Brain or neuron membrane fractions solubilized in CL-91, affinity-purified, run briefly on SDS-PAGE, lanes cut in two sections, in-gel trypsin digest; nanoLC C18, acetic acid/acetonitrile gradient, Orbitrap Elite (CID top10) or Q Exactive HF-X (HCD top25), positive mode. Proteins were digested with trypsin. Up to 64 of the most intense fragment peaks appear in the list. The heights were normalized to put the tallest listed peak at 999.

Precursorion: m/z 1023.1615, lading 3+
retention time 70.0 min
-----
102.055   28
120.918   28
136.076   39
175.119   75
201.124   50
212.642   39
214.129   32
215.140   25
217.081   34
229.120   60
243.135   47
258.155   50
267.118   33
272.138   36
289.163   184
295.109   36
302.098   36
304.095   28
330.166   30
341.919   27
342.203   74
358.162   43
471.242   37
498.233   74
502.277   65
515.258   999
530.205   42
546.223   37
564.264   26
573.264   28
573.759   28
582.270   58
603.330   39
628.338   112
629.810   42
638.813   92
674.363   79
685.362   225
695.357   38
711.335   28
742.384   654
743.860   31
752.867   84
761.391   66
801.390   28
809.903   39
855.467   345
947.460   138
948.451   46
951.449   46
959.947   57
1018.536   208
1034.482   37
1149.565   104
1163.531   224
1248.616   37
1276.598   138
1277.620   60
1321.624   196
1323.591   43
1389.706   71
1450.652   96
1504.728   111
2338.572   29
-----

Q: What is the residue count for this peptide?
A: 28 residues.

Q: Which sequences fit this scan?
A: RTPFTASGESEILDLEGDMYLGGLPENR
Certainty: 99%

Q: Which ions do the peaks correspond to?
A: 102.055 immonium E, 136.076 immonium Y, 175.119 y1, 201.124 int LD-28, 215.140 int EI-28, 217.081 int ES, 229.120 int LD, 243.135 int EI, 258.155 b2, 267.118 int MY-28, 272.138 y2-17, 289.163 y2, 295.109 int MY, 302.098 int EGD, 304.095 int GDM, 330.166 int SEI, 342.203 int ILD, 358.162 int DLE, 471.242 int EILD, 498.233 y4-17, 502.277 b4, 515.258 y4, 573.264 b11-18^2, 573.759 b11-17^2, 582.270 b11^2, 603.330 b5, 628.338 y5, 629.810 b12-18^2, 638.813 b12^2, 674.363 b6, 685.362 y6, 695.357 b13^2, 742.384 y7, 743.860 b14-18^2, 752.867 b14^2, 761.391 b7, 801.390 b8-17, 855.467 y8, 947.460 b9, 951.449 b18-17^2, 959.947 b18^2, 1018.536 y9, 1034.482 b10, 1149.565 y10, 1163.531 b11, 1248.616 a12, 1276.598 b12, 1321.624 y12, 1389.706 b13, 1450.652 y13, 1504.728 b14